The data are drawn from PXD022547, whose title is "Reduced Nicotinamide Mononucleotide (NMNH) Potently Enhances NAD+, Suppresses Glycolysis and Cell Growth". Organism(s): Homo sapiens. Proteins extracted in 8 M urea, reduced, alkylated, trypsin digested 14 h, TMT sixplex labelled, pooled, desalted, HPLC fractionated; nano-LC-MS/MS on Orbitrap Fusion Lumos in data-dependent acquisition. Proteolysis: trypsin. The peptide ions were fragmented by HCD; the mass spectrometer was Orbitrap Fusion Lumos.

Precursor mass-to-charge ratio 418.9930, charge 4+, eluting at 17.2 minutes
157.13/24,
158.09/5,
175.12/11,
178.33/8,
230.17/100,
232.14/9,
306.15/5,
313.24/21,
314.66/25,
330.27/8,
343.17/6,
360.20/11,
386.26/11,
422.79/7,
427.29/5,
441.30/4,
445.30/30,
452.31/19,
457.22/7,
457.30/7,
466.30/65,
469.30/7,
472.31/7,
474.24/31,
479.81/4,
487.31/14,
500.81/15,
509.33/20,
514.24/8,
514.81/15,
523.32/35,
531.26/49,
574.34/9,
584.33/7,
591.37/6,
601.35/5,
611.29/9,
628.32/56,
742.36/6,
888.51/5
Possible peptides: {"SK(+229.16)EK(+229.16)NPGNQGR": 0.99}
Mods: a TMT 6/10/11-plex tag on K2 and a TMT 6/10/11-plex tag on K4
Theoretical neutral mass: 1671.9422 Da
Explained intensity: 77%
Bonds covered: 9 of 10
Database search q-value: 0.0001
Marked peaks: 230.17 is cleaved tag, 466.30 is b4^2, 628.32 is y6, 531.26 is y5, 523.32 is b5^2, 474.24 is y4, 445.30 is b2, 314.66 is y6^2, 514.81 is b5-NH3^2, 487.31 is internal K(+229.16)E, 360.20 is y3, 175.12 is y1, 574.34 is b3, 611.29 is y6-NH3, 232.14 is y2, 514.24 is y5-NH3, 457.30 is b4-H2O^2, 472.31 is internal K(+229.16)N, 469.30 is internal K(+229.16)E-H2O, 457.22 is y4-NH3, 742.36 is y7, 343.17 is y3-NH3, 601.35 is internal EK(+229.16)N, 427.29 is b2-H2O, 158.09 is y1-NH3, 306.15 is y6-NH3^2